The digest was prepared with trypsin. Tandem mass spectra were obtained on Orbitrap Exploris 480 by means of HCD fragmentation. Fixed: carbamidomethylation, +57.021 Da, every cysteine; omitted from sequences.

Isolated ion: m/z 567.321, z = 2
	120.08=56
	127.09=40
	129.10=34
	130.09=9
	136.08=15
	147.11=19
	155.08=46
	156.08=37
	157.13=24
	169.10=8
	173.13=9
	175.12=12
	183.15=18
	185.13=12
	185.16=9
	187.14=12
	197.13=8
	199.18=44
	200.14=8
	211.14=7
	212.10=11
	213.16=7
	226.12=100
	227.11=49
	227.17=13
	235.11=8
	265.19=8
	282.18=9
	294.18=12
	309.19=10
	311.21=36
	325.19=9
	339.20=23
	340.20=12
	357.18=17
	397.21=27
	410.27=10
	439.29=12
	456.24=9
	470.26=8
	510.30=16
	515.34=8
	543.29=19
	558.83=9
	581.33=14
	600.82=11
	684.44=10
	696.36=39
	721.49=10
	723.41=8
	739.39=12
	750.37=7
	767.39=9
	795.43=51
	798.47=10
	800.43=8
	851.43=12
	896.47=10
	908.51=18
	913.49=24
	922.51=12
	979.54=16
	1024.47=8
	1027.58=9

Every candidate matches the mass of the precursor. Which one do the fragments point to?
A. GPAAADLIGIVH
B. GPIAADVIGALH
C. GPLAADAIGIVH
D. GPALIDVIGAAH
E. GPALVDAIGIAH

The answer is E, GPALVDAIGIAH.

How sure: high
Annotated peaks:
y1 +H 156.08
y2 +A 227.11
y3 +I 340.20
y4 +G 397.21
y5 +I 510.30
y6 +A 581.33
y7 +D 696.36
y8 +V 795.43
y9 +L 908.51
y10 +A 979.54
b2 +GP 155.08
b3 +A 226.12
b4 +L 339.20
a2 127.09
a4 311.21
internal AL-CO 157.13
internal PA 169.10
internal AL 185.13
internal LV-CO 185.16
internal LV 213.16
internal PAL 282.18